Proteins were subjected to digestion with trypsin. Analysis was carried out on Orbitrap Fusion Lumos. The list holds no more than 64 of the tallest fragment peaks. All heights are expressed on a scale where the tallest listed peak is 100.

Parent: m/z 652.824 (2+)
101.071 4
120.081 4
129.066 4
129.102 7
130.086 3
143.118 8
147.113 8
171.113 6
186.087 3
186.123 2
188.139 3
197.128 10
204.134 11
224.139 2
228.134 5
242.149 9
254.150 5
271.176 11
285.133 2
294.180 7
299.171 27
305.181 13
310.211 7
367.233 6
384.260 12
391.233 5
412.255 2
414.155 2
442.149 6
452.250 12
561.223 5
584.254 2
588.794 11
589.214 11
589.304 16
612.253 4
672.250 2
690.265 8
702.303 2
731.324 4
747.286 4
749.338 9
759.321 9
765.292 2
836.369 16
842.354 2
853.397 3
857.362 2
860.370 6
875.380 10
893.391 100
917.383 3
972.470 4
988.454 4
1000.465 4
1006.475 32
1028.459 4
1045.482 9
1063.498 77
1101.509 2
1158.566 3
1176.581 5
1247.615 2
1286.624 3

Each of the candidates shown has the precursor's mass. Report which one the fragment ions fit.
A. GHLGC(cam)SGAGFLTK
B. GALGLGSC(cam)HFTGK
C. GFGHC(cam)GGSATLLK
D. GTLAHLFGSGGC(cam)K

Answer: B, GALGLGSC(cam)HFTGK. Compare the matched b and y ions: 3 for A, 20 for B, 2 for C and 2 for D.

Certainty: 99%
Fragment annotation: 147.113 (y1), 204.134 (y2), 305.181 (y3), 452.250 (y4), 589.304 (y5), 749.338 (y6), 836.369 (y7), 893.391 (y8), 1006.475 (y9), 1063.498 (y10), 1176.581 (y11), 588.794 (y11^2), 1247.615 (y12), 129.066 (b2), 242.149 (b3), 299.171 (b4), 412.255 (b5), 853.397 (b9), 1000.465 (b10), 1101.509 (b11), 129.102 (y1-H2O), 130.086 (y1-NH3), 186.123 (y2-H2O), 731.324 (y6-H2O), 875.380 (y8-H2O), 1045.482 (y10-H2O), 1158.566 (y11-H2O), 224.139 (b3-H2O), 101.071 (a2), 271.176 (a4), 384.260 (a5), 972.470 (a10), 143.118 (internal LG-CO), 171.113 (internal LG), 228.134 (internal GLG), 285.133 (internal HF), 442.149 (internal GSC(cam)H), 120.081 (immonium F)